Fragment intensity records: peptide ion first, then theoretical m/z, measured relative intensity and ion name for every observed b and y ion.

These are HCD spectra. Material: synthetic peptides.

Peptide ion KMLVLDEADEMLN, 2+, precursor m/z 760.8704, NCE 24
133.061 57 y1
246.145 63 y2
373.227 7 b3
377.185 10 y3
472.295 22 b4
572.781 42 b10++
585.379 21 b5
638.302 45 b11++
694.844 24 b12++
829.449 10 b7
900.486 6 b8
1015.513 13 b9
1049.446 8 y9
1144.555 70 b10
1275.596 100 b11
1388.680 21 b12

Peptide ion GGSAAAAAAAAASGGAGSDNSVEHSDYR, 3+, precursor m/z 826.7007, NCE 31
175.119 32 y1
202.082 21 b3
273.119 19 b4
338.182 100 y2
344.156 35 b5
415.194 44 b6
453.209 10 y3
486.231 40 b7
540.241 38 y4
557.268 34 b8
628.305 24 b9
677.300 48 y5
683.287 14 y12++
699.342 19 b10
747.316 22 y14++
770.379 12 b11
775.827 46 y15++
806.343 27 y6
819.343 64 y16++
854.862 48 y17++
890.380 59 y18++
905.411 13 y7
925.899 38 y19++
928.448 10 b13
961.417 60 y20++
996.936 54 y21++
1067.973 37 y23++
1103.491 17 y24++
1106.486 21 y9
1221.513 15 y10
1308.545 11 y11
1365.567 24 y12
1436.604 9 y13
1493.625 10 y14
1550.647 17 y15
1637.679 15 y16

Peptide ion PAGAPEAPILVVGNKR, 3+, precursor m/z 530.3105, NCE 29
169.097 17 b2
175.119 5 y1
226.119 22 b3
237.643 1 y4++
287.177 7 y5++
297.156 31 b4
303.214 1 y2
336.711 7 y6++
393.253 9 y7++
394.208 1 b5
417.257 3 y3
449.795 1 y8++
474.278 31 y4
498.322 24 y9++
523.251 6 b6
533.840 16 y10++
573.347 43 y5
594.288 34 b7
598.362 3 y11++
646.888 100 y12++
672.415 36 y6
682.406 7 y13++
691.341 1 b8
710.917 30 y14++
746.436 22 y15++
785.499 22 y7
804.425 20 b9
898.583 5 y8
917.509 10 b10
995.636 21 y9
1016.578 3 b11
1066.673 3 y10
1195.716 1 y11
1292.769 1 y12

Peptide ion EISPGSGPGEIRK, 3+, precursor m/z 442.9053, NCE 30
147.113 3 y1
208.653 1 y3++
243.134 5 b2
303.214 2 y2
350.211 14 y6++
378.722 15 y7++
416.298 9 y3
422.238 14 y8++
450.749 42 y9++
499.275 100 y10++
542.791 50 y11++
545.341 3 y4
602.362 10 y5
699.415 17 y6
756.436 14 y7
843.468 11 y8
900.490 22 y9

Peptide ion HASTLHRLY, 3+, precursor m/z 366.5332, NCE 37
182.081 8 y1
209.103 100 b2
294.666 22 y4++
295.165 12 y2
296.135 21 b3
324.167 2 b6++
351.208 3 y5++
397.183 20 b4
401.732 1 y6++
402.217 3 b7++
445.248 2 y7++
451.266 42 y3
510.267 8 b5
588.325 82 y4
647.326 1 b6
701.409 16 y5
802.457 6 y6
889.489 2 y7